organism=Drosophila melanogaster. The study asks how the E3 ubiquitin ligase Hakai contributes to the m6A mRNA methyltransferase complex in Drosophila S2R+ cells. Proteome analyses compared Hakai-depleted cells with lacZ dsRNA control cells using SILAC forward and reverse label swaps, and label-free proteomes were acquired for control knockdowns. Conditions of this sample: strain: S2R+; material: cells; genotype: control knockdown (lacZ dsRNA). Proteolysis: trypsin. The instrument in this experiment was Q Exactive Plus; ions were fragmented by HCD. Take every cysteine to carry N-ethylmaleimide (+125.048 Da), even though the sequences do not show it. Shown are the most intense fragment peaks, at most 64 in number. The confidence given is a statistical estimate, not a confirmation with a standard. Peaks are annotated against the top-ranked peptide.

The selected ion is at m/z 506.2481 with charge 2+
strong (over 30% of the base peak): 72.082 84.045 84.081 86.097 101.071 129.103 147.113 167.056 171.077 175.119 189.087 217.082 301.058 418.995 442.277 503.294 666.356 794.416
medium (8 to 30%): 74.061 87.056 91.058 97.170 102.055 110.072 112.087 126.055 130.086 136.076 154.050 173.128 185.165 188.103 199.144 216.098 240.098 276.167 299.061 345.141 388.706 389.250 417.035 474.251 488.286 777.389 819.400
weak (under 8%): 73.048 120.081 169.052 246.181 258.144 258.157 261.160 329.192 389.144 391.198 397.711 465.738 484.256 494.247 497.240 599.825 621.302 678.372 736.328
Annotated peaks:
175.119  y1 +R
276.167  y2 +T
389.250  y3 +L
503.294  y4 +N
666.356  y5 +Y
794.416  y6 +Q
397.711  y6^2+
217.082  b2 +SE
345.141  b3 +Q
258.157  y2-18
777.389  y6-17
388.706  y6-18^2+
189.087  a2
497.240  p-17^2+
391.198  int(YNL)
74.061  imm(T)
84.045  imm(E-18)
86.097  imm(L/I)
87.056  imm(N)
101.071  imm(Q)
102.055  imm(E)
112.087  imm(R-17)
136.076  imm(Y)
Proposed sequence: SEQYNLTR selected as M+1 (90%)
Modifications: none
Elemental formula: C42H67N13O16
Calculated mass: 1009.4829 Da
Explained intensity: 49%